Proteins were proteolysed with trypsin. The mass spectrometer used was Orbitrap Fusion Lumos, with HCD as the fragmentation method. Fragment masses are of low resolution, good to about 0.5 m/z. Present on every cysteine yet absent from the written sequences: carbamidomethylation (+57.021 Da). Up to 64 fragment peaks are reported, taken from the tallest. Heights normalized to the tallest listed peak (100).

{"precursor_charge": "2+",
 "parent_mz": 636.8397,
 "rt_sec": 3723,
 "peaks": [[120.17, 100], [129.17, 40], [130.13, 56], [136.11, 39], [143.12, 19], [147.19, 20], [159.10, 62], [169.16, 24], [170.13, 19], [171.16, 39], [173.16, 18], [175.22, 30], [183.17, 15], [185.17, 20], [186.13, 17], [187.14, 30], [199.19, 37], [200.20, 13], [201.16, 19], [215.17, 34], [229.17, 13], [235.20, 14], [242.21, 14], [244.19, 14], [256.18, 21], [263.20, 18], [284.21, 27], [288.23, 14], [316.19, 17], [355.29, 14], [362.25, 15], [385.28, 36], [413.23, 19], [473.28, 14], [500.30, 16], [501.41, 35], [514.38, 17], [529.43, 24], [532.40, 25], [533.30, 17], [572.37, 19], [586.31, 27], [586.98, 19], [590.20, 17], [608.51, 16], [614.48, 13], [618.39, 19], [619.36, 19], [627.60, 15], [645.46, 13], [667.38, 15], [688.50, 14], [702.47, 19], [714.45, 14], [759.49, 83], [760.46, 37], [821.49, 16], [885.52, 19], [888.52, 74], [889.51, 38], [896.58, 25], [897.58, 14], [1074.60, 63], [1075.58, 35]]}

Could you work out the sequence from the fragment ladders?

For precursor m/z 636.8397 and charge 2+: neutral mass 1271.665 Da.

y ladder, starting at 19.018 for water plus a proton, read from the C-terminus:
y1 175.22: +156.20 = R
y2 288.23: +113.01 = L/I
y4 532.40: +244.17 = perhaps D + E, or F + P, or L/I + M, or M(+15.99) + P (order unknown)
y5 645.46: +113.06 = L/I
y6 702.47: +57.01 = G
y7 759.49: +57.02 = G
y8 888.52: +129.03 = E
y9 1074.60: +186.08 = W
From the end of the y ladder to the whole peptide (MH+): 198.07 = perhaps P + T, or V + V (order unknown)

What the steps support is <gap 198.07>WEGGL<gap 244.17>LR; they leave the rest open. Each L may be isoleucine.

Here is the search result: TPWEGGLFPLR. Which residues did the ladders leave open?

Gap 198.07 -> TP (198.100)
Gap 244.17 -> FP (244.121)
The whole peptide comes to 1271.666 Da, against 1271.665 measured.

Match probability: 0.99
Peak labels: 120.17 (immonium F), 159.10 (immonium W), 171.16 (a2), 175.22 (y1), 199.19 (b2), 288.23 (y2), 385.28 (y3 or b3), 514.38 (b4 or y4-18), 532.40 (y4), 645.46 (y5), 702.47 (y6), 759.49 (y7), 760.46 (y7+i), 888.52 (y8), 889.51 (y8+i), 1074.60 (y9), 1075.58 (y9+i)